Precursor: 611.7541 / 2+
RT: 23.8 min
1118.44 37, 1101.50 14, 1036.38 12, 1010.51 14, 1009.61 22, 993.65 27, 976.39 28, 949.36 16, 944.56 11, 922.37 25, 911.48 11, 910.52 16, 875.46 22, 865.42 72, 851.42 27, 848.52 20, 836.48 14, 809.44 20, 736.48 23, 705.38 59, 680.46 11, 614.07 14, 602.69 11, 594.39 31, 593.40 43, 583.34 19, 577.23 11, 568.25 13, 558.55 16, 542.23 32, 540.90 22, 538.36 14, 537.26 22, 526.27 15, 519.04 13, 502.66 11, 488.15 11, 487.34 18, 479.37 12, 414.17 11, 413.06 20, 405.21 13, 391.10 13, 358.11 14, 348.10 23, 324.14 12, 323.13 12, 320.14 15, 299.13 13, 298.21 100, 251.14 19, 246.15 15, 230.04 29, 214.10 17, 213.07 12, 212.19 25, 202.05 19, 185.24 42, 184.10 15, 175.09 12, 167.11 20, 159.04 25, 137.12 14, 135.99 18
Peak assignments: {"185.24": "y1 +R(+10.01)", "298.21": "y2 +I", "413.06": "y3 +D", "542.23": "y4 +E", "705.38": "y5 +Y", "865.42": "y6 +C(+57.02)", "230.04": "b2 +ND", "358.11": "b3 +Q", "167.11": "y1-H2O", "976.39": "y7-NH3", "212.19": "b2-H2O", "202.05": "a2", "602.69": "prec-H2O 2+", "135.99": "immonium Y"}
Possible peptides:
1. NDQC(+57.02)YEDIR(+10.01) (firm)
Calculated mass: 1221.4960 Da
Precursor mass error: -1.9 ppm
Intensity explained: 36%
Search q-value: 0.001
Protein: Coronin-1B (CORO1B, Q9BR76)
Neutral mass: 1221.494 Da
Order not shown by the fragments: N1-D2

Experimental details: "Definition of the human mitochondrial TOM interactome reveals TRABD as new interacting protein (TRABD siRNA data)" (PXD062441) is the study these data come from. The origin of the sample is Homo sapiens. Recorded for this sample: strain: HEK293 Flp-In T-REx; material: whole cell lysate; medium: SILAC DMEM high glucose with 10% dialyzed FBS; time: 72 h after siRNA transfection; silac mix: TRABD siRNA versus non-targeting siRNA. For digestion, trypsin was used. Instrument = Orbitrap Ascend; fragmentation = HCD. Fragment tolerance: 0.5 m/z.